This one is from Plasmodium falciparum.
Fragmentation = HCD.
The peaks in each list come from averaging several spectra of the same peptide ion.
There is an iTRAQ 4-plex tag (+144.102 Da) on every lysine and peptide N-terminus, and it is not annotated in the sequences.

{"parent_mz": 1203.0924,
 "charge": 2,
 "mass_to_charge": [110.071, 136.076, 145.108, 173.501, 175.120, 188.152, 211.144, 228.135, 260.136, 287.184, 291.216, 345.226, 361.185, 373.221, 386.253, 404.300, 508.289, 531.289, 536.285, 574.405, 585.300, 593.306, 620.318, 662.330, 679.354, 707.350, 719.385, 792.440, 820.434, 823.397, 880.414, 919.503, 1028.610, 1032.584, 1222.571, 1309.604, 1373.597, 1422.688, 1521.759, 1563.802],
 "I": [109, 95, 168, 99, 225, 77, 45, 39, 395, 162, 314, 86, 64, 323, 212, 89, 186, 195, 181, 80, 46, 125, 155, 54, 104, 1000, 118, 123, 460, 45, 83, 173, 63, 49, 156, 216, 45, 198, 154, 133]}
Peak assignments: 175.120: y1+, 361.185: y3+, 531.289: y5+, 823.397: y7+, 1373.597: y13+, 260.136: b1+, 373.221: b2+, 536.285: b3+, 593.306: b4+, 707.350: b5+, 820.434: b6+, 919.503: b7+, 1032.584: b8+, 1222.571: y12-CH4SO+, 1309.604: y13-CH4SO+, 1422.688: y14-CH4SO+, 1521.759: y15-CH4SO+, 345.226: a2+, 508.289: a3+, 679.354: a5+, 792.440: a6+, 228.135: internal NI, 136.076: imm(Y), 145.108: intact tag
Proposed sequence: DLYGNIVLSGGTTM[Oxidation]YEGIGER
Estimated confidence: very strong, 99%
Intensity explained: 72%
Protein match: Actin-1 (ACT1, Q8I4X0)
Taxon: Plasmodium falciparum